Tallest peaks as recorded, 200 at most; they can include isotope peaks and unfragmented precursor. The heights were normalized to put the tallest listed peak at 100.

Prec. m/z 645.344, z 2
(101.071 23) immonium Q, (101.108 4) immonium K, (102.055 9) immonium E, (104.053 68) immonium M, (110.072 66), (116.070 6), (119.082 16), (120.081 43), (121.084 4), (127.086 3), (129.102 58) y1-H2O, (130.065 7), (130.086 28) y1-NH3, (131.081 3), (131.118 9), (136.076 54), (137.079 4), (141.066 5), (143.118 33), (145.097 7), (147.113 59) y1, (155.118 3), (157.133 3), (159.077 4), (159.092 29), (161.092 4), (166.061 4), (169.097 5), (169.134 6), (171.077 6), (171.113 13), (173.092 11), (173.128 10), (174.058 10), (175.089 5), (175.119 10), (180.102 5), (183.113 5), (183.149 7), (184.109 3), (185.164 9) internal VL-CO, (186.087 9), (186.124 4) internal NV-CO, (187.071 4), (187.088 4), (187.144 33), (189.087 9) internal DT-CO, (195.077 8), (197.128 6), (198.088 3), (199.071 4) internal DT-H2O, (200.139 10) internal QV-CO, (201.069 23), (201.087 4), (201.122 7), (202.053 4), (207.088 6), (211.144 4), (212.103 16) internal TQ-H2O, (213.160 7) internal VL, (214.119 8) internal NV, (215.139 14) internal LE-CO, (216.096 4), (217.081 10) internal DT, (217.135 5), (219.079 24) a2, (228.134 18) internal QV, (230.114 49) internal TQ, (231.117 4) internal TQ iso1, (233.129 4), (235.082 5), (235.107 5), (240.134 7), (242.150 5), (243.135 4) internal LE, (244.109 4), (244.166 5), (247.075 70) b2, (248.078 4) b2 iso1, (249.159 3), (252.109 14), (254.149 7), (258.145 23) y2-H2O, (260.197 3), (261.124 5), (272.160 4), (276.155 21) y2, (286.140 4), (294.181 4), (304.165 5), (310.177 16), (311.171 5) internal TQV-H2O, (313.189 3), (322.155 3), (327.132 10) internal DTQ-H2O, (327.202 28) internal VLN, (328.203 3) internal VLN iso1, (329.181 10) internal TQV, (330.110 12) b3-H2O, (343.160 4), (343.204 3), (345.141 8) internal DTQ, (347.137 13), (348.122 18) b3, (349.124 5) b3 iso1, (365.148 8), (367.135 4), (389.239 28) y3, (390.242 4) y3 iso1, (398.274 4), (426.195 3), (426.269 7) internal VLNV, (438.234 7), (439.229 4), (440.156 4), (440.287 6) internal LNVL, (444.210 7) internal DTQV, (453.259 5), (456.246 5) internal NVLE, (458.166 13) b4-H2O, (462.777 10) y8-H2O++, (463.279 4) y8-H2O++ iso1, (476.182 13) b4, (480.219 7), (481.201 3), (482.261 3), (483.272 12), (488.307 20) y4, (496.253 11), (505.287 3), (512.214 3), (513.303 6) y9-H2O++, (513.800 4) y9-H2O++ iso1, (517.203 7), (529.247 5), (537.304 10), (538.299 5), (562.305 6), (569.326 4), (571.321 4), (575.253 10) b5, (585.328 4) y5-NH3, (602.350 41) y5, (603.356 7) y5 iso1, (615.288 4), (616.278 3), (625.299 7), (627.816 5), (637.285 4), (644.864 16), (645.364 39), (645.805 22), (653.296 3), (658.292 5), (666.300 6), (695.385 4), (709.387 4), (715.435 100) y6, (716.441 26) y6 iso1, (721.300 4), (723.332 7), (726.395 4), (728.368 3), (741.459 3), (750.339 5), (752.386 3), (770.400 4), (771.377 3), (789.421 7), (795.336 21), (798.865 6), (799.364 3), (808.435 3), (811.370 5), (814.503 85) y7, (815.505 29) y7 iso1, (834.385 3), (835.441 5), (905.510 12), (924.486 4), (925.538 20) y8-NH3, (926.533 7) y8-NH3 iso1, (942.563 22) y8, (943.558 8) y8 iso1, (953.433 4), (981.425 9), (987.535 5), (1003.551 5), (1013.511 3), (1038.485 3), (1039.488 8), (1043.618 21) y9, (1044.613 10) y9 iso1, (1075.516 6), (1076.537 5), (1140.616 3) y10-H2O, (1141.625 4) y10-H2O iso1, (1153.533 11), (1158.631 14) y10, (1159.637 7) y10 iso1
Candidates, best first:
#1 MDTQVLNVLEK: secure, 99%
PTMs: none
Monoisotopic mass: 1288.6697 Da
Explained intensity: 53%
Bonds covered: 10 of 10
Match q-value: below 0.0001
Observed mass: 1288.673 Da

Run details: Species sampled: Maribacter sp. MAR_2009_72. Experimental condition: strain: MAR_2009_72 (DSM 29384); material: cells; medium: HaHa_100V with 0.3 g/L casamino acids; treatment: galactose; dose: 2 g/L; time: harvest at OD600 0.25. Proteins were cut into peptides with trypsin. Fragment spectra were generated by HCD and measured on Q Exactive HF.